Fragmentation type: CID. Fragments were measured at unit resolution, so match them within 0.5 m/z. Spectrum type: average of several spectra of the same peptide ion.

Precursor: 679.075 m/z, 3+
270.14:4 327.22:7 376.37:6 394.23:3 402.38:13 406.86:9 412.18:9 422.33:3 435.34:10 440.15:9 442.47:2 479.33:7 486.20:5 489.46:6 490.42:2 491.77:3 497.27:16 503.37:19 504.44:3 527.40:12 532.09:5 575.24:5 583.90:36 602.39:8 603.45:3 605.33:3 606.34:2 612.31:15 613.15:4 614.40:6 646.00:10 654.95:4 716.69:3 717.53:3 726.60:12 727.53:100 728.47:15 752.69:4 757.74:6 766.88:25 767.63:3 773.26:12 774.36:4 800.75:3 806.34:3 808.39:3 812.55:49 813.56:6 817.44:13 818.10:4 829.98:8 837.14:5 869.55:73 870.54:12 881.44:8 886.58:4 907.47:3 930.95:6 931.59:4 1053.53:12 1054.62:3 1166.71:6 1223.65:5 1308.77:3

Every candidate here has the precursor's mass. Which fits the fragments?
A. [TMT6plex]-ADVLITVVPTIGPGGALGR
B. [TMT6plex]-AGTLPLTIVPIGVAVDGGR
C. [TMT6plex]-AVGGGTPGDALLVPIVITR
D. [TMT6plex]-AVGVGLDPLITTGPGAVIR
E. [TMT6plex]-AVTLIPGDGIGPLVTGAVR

The answer is E. Matched b and y ion counts: 0 for A, 2 for B, 2 for C, 5 for D and 19 for E.

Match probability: 99%
Peak identities: 727.53 = b5, 869.55 = y9, 812.55 = y8, 583.90 = b10 2+, 766.88 = b14 2+, 503.37 = y5, 728.47 = b5 iso1, 612.31 = b11 2+, 817.44 = b15 2+, 402.38 = y4, 1053.53 = b9, 527.40 = b9 2+, 870.54 = y9 iso1, 435.34 = y9 2+, 646.00 = y14-H2O 2+, 406.86 = y8 2+, 881.44 = b17 2+ or b7, 602.39 = y6, 327.22 = y3-H2O, 813.56 = y8 iso1, 1166.71 = b10, 614.40 = b4, 837.14 = b16-H2O 2+, 1223.65 = b11, 654.95 = y14 2+, 1308.77 = y14, 1054.62 = b9 iso1, 491.77 = y10 2+, 504.44 = y5 iso1